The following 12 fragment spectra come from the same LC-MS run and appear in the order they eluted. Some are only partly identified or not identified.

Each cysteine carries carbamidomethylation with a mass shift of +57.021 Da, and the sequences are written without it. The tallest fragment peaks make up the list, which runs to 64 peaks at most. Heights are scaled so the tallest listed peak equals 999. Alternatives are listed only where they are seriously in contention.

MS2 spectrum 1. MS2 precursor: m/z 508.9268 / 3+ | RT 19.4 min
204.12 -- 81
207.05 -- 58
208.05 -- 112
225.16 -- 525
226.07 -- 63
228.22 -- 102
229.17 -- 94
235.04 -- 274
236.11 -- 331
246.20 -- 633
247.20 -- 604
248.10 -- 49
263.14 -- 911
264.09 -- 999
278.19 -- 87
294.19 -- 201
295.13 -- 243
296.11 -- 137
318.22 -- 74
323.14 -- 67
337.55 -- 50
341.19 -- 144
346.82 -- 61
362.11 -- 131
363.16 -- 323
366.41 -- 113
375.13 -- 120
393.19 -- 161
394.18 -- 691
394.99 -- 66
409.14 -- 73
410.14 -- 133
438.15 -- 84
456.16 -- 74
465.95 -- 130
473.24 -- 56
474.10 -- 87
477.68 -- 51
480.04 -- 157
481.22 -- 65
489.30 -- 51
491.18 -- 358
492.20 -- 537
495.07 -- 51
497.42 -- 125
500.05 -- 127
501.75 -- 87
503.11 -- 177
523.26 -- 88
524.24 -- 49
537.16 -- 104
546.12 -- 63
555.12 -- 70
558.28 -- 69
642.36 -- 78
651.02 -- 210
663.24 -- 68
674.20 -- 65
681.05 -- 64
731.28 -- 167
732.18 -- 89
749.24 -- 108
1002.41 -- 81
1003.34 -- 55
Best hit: unknown

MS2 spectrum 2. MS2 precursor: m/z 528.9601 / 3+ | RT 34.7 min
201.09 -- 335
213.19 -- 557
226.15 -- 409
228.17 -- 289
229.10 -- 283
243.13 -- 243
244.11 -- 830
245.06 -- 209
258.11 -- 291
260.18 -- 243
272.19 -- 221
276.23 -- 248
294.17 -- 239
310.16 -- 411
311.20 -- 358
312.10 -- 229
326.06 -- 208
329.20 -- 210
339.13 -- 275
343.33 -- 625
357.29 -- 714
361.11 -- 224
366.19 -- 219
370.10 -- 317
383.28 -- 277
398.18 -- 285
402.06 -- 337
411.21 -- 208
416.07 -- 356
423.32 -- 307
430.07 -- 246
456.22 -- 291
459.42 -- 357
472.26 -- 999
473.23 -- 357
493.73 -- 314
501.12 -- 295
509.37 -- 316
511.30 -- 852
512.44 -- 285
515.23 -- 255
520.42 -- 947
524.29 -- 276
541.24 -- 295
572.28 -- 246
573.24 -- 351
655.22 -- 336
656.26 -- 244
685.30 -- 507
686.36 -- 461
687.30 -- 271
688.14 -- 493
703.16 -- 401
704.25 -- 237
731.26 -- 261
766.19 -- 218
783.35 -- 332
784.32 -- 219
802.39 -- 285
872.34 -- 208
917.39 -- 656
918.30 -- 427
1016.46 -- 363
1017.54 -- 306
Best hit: LVENIVN(deam)AMKPVEK - 99%
Assignments: 213.19 b2, 258.11 y2-18, 276.23 y2, 366.19 y6^2, 383.28 b7-18^2, 402.06 y7^2, 456.22 b4, 459.42 y8^2, 472.26 y4, 473.23 y4 13C, 493.73 b9^2, 541.24 a5, 655.22 b12^2, 731.26 y6, 783.35 b7, 802.39 y7, 917.39 y8, 918.30 y8 13C, 1016.46 y9

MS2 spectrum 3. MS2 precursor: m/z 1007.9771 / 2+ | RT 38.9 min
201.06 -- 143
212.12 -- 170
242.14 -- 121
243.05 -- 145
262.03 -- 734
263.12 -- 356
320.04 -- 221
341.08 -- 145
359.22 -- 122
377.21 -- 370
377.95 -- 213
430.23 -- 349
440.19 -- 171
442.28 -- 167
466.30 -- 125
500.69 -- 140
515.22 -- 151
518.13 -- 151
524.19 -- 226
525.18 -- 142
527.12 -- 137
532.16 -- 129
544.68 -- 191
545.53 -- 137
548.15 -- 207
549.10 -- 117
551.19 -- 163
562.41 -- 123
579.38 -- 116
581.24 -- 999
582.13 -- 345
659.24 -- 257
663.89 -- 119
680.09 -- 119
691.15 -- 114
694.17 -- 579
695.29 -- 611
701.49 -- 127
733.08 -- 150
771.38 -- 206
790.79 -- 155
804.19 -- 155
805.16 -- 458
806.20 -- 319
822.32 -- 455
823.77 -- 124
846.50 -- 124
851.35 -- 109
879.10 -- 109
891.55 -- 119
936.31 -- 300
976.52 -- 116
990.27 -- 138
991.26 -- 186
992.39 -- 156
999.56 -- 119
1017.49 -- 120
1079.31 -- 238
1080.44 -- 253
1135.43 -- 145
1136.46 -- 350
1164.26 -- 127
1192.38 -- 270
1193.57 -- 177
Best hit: KTAENDGYEAIQLGFDDK via the M+1 peak - 99%
Assignments: 212.12 b2-18, 262.03 y2, 377.21 y3, 430.23 b4, 524.19 y4, 527.12 b5-17, 581.24 y5, 582.13 y5 13C, 659.24 b6, 694.17 y6, 822.32 y7, 851.35 a8, 879.10 b8, 990.27 b9-18, 991.26 b9-17, 1079.31 b10, 1135.43 y10, 1192.38 b11, 1193.57 b11 13C

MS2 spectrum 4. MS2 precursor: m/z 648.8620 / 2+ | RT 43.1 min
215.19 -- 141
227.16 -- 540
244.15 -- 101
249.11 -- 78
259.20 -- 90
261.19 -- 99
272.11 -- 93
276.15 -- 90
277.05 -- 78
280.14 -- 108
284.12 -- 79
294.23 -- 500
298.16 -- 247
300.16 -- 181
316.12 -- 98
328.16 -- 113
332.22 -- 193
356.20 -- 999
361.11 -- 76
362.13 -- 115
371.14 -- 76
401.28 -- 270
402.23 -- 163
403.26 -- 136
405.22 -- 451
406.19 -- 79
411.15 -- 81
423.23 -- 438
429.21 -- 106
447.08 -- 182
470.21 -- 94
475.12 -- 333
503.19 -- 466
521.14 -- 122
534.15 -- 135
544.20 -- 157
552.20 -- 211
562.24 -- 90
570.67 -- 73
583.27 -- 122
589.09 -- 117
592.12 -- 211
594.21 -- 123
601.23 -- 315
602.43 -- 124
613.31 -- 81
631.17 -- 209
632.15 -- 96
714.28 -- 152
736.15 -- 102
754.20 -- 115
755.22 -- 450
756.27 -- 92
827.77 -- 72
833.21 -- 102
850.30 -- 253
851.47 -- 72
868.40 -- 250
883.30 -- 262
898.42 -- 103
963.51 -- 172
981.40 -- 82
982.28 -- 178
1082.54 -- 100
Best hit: GEIVALLGPN(deam)GAGK - 60% / none of these - 40%
Assignments: 272.11 a3, 300.16 b3, 332.22 y4, 371.14 a4, 429.21 y5-18, 447.08 y5, 470.21 b5, 544.20 y6, 583.27 b6, 601.23 y7, 714.28 y8, 850.30 b9, 851.47 b9 13C, 898.42 y10

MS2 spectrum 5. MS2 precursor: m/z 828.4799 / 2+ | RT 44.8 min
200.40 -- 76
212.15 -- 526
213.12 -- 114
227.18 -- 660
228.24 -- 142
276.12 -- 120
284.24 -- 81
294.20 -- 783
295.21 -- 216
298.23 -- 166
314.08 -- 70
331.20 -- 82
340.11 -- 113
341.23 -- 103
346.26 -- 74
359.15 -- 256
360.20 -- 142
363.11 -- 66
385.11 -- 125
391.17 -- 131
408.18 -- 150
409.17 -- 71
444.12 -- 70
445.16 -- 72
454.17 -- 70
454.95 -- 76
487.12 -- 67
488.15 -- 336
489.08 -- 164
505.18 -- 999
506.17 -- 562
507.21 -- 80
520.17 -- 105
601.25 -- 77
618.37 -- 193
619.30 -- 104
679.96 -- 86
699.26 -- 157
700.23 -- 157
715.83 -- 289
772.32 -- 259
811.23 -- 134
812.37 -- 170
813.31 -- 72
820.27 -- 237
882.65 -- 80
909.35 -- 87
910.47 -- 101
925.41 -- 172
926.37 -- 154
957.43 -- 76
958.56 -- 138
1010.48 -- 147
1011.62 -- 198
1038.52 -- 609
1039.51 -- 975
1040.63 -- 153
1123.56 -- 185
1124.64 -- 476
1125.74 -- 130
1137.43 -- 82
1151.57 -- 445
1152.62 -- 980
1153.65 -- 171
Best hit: IIATGSRPIELPNFK - 99%
Assignments: 227.18 b2, 276.12 y2-18, 294.20 y2, 298.23 b3, 391.17 y3-17, 408.18 y3, 487.12 y4-18, 505.18 y4, 618.37 y5, 619.30 y5 13C, 679.96 y12^2, 699.26 b7, 909.35 b9, 957.43 y8, 1038.52 b10, 1151.57 b11

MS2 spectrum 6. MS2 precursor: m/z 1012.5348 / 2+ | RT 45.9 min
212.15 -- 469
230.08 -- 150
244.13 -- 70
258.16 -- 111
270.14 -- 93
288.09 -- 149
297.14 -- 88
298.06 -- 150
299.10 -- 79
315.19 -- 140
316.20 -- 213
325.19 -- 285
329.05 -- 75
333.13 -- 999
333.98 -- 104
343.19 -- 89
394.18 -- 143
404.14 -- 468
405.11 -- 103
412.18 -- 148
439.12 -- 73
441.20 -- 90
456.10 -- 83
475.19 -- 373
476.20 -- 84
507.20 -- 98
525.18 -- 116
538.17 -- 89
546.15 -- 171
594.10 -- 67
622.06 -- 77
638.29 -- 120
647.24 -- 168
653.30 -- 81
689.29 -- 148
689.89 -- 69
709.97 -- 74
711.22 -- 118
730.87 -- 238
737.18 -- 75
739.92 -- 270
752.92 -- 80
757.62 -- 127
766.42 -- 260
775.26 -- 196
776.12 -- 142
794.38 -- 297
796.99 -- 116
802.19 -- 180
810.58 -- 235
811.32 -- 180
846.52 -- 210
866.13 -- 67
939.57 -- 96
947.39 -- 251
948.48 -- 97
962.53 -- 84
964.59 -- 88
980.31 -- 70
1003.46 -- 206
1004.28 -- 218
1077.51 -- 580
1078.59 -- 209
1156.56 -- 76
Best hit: PNLSLIRPADGNETAAAWK - 99%
Assignments: 212.15 b2, 297.14 a3, 315.19 y2-18, 325.19 b3, 333.13 y2, 394.18 b4-18, 404.14 y3, 405.11 y3 13C, 412.18 b4, 475.19 y4, 476.20 y4 13C, 507.20 b5-18, 525.18 b5, 546.15 y5, 638.29 b6, 647.24 y6, 739.92 b14^2, 766.42 a7, 794.38 b7, 846.52 b17^2, 939.57 b18^2, 947.39 y9, 948.48 y9 13C, 962.53 b9, 1003.46 precursor-18^2, 1077.51 b10, 1078.59 b10 13C

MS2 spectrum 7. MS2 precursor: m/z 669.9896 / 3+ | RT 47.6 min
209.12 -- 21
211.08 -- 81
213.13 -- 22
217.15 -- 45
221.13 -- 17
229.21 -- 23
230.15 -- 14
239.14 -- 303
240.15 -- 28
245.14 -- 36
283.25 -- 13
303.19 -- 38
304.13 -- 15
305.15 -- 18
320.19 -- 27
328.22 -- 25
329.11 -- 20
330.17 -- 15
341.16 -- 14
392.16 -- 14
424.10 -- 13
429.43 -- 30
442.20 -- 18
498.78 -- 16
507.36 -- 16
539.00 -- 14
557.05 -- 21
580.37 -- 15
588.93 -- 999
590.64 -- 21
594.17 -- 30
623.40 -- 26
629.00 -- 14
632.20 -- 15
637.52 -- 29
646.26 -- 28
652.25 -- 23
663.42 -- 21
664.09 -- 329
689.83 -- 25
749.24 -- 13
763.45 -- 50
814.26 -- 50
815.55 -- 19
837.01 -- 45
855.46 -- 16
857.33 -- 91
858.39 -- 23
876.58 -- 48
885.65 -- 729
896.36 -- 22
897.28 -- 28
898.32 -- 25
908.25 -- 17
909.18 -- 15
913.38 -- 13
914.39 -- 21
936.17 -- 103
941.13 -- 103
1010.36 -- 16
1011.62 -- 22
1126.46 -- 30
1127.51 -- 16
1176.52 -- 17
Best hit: HTPFFSN(deam)YRPQFYFR - 99%
Assignments: 211.08 a2, 239.14 b2, 429.43 y6^2, 588.93 y8^2, 646.26 y9^2, 664.09 precursor-18^3, 689.83 y10^2, 763.45 y11^2, 814.26 b7-18, 837.01 y12^2, 857.33 y6, 858.39 y6 13C, 876.58 y13-18^2, 885.65 y13^2, 936.17 y14^2

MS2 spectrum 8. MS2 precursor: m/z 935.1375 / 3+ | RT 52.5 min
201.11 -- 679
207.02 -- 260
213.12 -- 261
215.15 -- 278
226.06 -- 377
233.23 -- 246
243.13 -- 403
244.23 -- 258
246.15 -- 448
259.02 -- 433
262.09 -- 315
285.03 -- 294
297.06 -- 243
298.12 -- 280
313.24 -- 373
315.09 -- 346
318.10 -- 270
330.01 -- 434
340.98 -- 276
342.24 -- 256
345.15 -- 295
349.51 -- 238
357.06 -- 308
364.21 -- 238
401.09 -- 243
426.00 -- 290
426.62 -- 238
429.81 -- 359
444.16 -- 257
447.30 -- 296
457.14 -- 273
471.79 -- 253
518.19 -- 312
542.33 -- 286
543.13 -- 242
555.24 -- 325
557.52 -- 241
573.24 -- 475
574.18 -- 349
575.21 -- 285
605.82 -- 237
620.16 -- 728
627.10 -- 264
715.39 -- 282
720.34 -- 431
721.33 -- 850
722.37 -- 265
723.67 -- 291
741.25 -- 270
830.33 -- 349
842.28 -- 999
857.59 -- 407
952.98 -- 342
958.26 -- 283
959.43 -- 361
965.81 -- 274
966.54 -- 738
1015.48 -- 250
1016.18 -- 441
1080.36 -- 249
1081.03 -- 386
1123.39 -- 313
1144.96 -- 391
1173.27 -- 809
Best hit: SLEEGQEVSFEIVEGNRGPQASNVVK via the M+1 peak - 45% / SLEEGQEVSFEIVEGN(deam)RGPQASNVVK - 15% / SLEEGQEVSFEIVEGNRGPQASN(deam)VVK - 10% / none of these - 30%
Assignments for the leading candidate: 201.11 b2, 246.15 y2, 330.01 b3, 345.15 y3, 715.39 b13-18^2, 720.34 y20^3, 959.43 b9, 1015.48 y19^2, 1080.36 y20^2

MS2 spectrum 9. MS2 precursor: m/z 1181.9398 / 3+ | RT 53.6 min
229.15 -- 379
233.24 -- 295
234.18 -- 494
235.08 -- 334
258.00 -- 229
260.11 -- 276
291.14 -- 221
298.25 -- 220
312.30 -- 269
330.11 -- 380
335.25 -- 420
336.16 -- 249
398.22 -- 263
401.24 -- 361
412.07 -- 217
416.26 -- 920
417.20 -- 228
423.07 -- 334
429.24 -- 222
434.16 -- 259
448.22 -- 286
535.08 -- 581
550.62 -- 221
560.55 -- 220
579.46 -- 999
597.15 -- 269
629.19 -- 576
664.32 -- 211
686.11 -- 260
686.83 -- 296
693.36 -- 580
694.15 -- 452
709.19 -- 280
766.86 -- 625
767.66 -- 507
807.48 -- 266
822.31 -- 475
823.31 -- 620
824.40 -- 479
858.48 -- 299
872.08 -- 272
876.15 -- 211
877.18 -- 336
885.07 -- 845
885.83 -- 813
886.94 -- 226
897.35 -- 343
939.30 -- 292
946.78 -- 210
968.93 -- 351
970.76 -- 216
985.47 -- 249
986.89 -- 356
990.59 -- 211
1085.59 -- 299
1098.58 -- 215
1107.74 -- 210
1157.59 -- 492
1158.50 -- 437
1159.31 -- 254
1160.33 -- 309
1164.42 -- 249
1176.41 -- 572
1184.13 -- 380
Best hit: CVRPPVIYGDVEFIEPMTVKDTVYAQSLTSK via the M+1 peak - 98%
Assignments: 234.18 y2, 260.11 b2, 335.25 y3, 398.22 b3-18, 412.07 b7^2, 416.26 b3, 417.20 b3 13C, 448.22 y4, 579.46 b10^2, 693.36 b12^2, 766.86 b13^2, 876.15 y16-18^2, 885.07 y16^2, 897.35 y8, 985.47 b8, 1157.59 b10, 1158.50 b10 13C

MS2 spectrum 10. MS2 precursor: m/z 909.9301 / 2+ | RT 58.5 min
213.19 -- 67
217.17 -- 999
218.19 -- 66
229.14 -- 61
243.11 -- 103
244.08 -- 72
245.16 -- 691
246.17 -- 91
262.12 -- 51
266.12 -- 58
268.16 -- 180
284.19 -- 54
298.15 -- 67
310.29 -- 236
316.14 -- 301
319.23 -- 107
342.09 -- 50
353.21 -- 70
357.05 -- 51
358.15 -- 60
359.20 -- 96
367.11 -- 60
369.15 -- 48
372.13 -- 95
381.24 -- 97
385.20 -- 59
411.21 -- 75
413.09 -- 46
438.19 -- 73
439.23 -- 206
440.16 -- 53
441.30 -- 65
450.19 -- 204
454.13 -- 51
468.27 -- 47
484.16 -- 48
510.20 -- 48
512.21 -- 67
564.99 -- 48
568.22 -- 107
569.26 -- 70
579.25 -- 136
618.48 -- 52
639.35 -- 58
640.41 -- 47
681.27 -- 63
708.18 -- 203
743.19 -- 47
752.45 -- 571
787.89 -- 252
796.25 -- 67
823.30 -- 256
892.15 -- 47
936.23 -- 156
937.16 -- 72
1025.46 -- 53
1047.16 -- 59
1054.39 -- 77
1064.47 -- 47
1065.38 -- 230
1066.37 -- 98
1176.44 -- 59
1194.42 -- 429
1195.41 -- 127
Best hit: MIAPVLEELDQ(deam)EMGDK - 99%
Assignments: 217.17 a2, 245.16 b2, 262.12 y2, 298.15 b3-18, 316.14 b3, 319.23 y3, 385.20 a4, 413.09 b4, 450.19 y4, 512.21 b5, 579.25 y5, 708.18 y6, 752.45 y13^2, 787.89 y14^2, 823.30 y7, 936.23 y8, 937.16 y8 13C, 1065.38 y9, 1066.37 y9 13C, 1176.44 y10-18, 1194.42 y10, 1195.41 y10 13C

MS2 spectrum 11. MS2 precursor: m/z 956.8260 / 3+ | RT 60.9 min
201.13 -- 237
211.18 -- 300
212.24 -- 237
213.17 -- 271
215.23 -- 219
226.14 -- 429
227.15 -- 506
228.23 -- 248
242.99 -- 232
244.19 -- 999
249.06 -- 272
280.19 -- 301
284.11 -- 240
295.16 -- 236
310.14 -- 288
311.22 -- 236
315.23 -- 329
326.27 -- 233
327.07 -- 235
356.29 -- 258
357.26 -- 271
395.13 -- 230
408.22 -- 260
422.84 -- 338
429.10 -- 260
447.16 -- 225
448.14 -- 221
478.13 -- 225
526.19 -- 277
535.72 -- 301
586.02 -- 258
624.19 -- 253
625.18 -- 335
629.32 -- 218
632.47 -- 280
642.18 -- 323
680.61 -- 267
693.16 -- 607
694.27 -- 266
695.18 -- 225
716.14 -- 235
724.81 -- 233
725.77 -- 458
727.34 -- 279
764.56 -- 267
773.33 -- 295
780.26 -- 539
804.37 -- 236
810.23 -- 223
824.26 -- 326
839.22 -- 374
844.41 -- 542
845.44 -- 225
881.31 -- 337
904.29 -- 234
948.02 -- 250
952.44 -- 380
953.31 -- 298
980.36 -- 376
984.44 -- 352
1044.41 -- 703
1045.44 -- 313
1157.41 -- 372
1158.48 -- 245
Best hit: LSNPNVDVLPQSLAYVIYTSGSTGM(ox)PK via the M+1 peak - 99%
Assignments: 201.13 b2, 226.14 y2-18, 244.19 y2, 315.23 b3, 395.13 b4-17, 526.19 b5, 625.18 b6, 693.16 y7, 694.27 y7 13C, 724.81 b14^2, 780.26 y8, 839.22 b8, 881.31 y9, 952.44 b9, 1044.41 y10, 1045.44 y10 13C, 1157.41 y11, 1158.48 y11 13C

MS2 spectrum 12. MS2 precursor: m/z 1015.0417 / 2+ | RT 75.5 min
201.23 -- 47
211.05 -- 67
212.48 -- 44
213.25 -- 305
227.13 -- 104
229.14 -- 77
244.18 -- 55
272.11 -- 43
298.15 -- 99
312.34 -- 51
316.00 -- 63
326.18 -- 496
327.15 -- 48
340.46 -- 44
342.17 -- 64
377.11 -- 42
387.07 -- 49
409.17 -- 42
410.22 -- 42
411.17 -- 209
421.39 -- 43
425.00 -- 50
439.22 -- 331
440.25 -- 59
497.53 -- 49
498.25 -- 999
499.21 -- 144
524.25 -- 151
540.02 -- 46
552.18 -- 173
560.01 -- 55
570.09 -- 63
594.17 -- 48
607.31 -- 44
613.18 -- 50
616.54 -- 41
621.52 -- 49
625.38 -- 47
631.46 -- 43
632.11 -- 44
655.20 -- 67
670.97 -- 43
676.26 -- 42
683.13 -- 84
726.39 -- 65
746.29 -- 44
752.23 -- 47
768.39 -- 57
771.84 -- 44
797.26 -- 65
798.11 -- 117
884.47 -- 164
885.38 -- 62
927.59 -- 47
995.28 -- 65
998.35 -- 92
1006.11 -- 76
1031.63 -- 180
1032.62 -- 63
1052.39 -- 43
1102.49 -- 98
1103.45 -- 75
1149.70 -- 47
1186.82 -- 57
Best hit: PDILLMDEAFSALDPLIR - 99%
Assignments: 213.25 b2, 298.15 a3, 326.18 b3, 411.17 a4, 439.22 b4, 440.25 b4 13C, 498.25 y4, 499.21 y4 13C, 524.25 a5, 552.18 b5, 613.18 y5, 683.13 b6, 726.39 y6, 797.26 y7, 798.11 b7, 884.47 y8, 885.38 y8 13C, 998.35 b9, 1031.63 y9, 1032.62 y9 13C, 1102.49 y10, 1103.45 y10 13C

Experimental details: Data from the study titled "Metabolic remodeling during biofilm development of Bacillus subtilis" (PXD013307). The sample originates from Bacillus subtilis subsp. subtilis NCIB 3610 = ATCC 6051 = DSM 10. Recorded for this sample: strain: NCIB 3610; material: pellicle biofilm cells; time: 28 h. The peptides result from digestion with trypsin. Fragmentation method: HCD. Fragment m/z values are accurate only to about 0.5.